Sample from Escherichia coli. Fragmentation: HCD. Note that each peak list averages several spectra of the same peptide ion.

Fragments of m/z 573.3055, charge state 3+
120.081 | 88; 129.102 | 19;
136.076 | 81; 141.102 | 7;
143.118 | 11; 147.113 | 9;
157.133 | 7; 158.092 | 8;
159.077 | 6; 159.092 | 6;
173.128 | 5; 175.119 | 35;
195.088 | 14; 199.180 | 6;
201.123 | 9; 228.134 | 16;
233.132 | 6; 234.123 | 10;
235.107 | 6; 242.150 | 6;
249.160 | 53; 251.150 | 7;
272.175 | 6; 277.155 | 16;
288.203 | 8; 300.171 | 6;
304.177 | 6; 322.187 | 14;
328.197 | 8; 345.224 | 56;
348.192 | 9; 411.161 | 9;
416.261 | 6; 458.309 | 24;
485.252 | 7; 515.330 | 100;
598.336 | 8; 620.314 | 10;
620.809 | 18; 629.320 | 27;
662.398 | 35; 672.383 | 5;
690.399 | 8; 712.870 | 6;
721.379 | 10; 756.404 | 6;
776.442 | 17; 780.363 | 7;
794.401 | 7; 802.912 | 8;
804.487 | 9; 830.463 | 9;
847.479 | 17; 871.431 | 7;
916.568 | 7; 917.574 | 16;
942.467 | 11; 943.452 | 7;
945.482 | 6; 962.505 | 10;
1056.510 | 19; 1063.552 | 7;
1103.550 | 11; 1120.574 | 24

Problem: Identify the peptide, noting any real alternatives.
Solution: LYAIHGTN[+0.9840]ANFGIGLR
Match confidence: 0.99

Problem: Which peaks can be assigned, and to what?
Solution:
mz,ion
175.119,y(1)
288.203,y(2)
345.224,y(3)
458.309,y(4)
515.330,y(5)
662.398,y(6)
776.442,y(7)
847.479,y(8)
962.505,y(9)
1063.552,y(10)
1120.574,y(11)
629.320,y(12)++
721.379,y(14)++
802.912,y(15)++
277.155,b(2)
348.192,b(3)
598.336,b(5)
756.404,b(7)
871.431,b(8)
942.467,b(9)
1056.510,b(10)
158.092,y(1)-NH3
328.197,y(3)-NH3
945.482,y(9)-NH3
1103.550,y(11)-NH3
620.314,y(12)-H2O++
620.809,y(12)-NH3++
712.870,y(14)-NH3++
794.401,y(15)-NH3++
249.160,a(2)
159.077,internal GT
195.088,internal HG
228.134,internal GIG
235.107,internal YA
251.150,internal IH
322.187,internal AIH
411.161,internal HGTN[+0.9840]
485.252,internal YAIH
120.081,imm. F
136.076,imm. Y

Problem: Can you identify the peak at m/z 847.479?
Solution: That peak, m/z 847.479, is y(8): the last 8 residues (ANFGIGLR), charge 1+.

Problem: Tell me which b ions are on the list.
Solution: b2, b3, b5, b7, b8, b9 and b10.

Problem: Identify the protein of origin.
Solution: Probable L,D-transpeptidase YbiS (ybiS, P0AAX8), residues 190 to 205; number of other genes with the same peptide: 1.